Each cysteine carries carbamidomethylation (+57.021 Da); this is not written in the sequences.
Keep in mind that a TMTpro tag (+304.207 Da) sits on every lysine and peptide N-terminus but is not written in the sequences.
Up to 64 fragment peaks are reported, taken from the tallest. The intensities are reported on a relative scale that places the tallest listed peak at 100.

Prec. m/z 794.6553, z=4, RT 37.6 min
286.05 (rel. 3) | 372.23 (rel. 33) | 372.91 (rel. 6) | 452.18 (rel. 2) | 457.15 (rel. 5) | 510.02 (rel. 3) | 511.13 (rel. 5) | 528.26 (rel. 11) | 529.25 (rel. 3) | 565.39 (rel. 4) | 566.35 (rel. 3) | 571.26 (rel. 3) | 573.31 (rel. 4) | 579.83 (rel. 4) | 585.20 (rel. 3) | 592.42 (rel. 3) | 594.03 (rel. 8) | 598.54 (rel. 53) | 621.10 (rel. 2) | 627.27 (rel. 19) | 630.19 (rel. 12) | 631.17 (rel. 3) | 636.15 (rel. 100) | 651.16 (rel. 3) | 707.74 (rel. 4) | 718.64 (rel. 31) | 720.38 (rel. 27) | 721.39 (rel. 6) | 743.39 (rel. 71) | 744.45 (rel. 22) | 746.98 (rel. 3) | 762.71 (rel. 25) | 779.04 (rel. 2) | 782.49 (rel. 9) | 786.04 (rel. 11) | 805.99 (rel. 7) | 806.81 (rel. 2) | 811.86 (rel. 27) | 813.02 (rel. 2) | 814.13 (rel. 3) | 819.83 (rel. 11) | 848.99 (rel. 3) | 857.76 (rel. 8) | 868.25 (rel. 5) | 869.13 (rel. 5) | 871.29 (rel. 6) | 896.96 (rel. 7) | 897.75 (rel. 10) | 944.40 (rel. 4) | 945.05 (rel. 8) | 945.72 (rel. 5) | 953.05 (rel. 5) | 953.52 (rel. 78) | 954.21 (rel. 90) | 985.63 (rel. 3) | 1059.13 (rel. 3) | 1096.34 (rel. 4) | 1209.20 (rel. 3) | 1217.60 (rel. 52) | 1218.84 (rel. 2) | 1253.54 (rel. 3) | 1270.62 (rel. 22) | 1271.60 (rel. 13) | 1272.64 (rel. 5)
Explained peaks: 573.31 y5, 630.19 y6 +G, 743.39 y7 +P[Oxidation], 372.23 y7(2+), 1270.62 y13, 636.15 y13(2+), 762.71 y20(3+), 819.83 y22(3+) +P[Oxidation]G, 592.42 b3 +GET, 720.38 b5 +GA, 718.64 b9(2+), 746.98 b10(2+) +G, 811.86 b11(2+) +E, 896.96 b13(2+) +NG, 953.52 b14(2+) +L, 1096.34 b17(2+) +P[Oxidation]GD, 1217.60 b20(2+) +NGA, 627.27 y13-NH3(2+) or y13-H2O(2+), 631.17 y6 13C, 721.39 b5 13C, 744.45 y7 13C, 1271.60 y13 13C
Proposed sequence: GETGAP[Oxidation]GLKGENGLP[Oxidation]GDNGAP[Oxidation]GPM[Oxidation]GPR (confidence 0.40); alternatively GETGAP[Oxidation]GLKGENGLP[Oxidation]GDNGAP[Oxidation]GP[Oxidation]MGPR (confidence 0.15); alternatively GETGAP[Oxidation]GLKGENGLP[Oxidation]GDNGAP[Oxidation]GPMGP[Oxidation]R (confidence 0.15)
Same sequence; the site is what is uncertain.
Neutral mass: 3174.592 Da

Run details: The sample is from Mus musculus. The sample: material: dermis. Protein digestion was performed with trypsin. Recorded with CID fragmentation (instrument: Orbitrap Fusion Lumos). Expect fragment mass errors of up to 0.5 m/z.